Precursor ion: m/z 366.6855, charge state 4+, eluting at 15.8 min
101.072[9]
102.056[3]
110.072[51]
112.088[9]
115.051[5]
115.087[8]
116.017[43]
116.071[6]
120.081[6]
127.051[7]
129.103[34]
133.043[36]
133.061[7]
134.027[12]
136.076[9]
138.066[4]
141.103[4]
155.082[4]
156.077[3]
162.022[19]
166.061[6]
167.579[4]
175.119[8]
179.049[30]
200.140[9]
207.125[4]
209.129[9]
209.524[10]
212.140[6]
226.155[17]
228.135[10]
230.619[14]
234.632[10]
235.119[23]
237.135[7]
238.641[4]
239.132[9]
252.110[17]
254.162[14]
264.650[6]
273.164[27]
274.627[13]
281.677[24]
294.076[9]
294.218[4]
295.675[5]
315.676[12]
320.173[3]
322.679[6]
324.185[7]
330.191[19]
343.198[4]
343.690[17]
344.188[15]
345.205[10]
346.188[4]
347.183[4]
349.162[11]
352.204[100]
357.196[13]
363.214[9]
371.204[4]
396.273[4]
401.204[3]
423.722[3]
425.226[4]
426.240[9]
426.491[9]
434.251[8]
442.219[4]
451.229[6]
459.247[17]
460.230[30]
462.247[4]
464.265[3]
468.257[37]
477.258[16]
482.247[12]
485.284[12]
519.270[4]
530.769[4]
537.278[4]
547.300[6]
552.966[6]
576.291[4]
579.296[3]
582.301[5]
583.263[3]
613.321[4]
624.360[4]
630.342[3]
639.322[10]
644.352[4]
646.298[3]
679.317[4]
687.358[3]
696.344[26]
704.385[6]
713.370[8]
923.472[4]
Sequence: KPHNIGGNPRVDC(cam)
Confidence in the match: 99%
Runners-up: -
Formula: C60H98N22O19S
Mass error: +2.0 ppm
Bond coverage: 9 of 12
Order taken from the database: K1-P2, P9-V11
Ion assignments: imm H = 110.072, internal PRVD = 468.257, imm C(cam) = 133.043, b4-NH3 = 460.230, y1 = 179.049, b4-H2O = 459.247, b2 = 226.155, b7-H2O^2+ = 343.690, b4 = 477.258, b4-NH3^2+ = 230.619, b6-NH3^2+ = 315.676, internal PHN = 349.162, b3-H2O = 345.205, internal IGG = 228.135, y2 = 294.076, imm R-NH3 = 112.088, b3 = 363.214, b2-NH3 = 209.129, b4^2+ = 239.132, b6^2+ = 324.185, b7 = 704.385, b5^2+ = 295.675, internal GNPR = 425.226, internal PHNI = 462.247, internal RVD = 371.204, b3-NH3 = 346.188, internal PHNIGG = 576.291, internal PHNIG = 519.270, b7-NH3 = 687.358, y5 = 646.298, b8-NH3^2+ = 401.204, b6-NH3 = 630.342

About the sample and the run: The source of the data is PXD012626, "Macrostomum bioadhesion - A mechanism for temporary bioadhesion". The sample analysed here came from Macrostomum lignano. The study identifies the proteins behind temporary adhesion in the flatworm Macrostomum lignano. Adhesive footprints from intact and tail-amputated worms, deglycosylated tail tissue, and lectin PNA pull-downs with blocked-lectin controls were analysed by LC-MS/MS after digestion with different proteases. Sample details: strain: DV1; material: tail tissue; extract: deglycosylated. The sample was digested using Lys-N. Instrument: Q Exactive; fragmentation: HCD.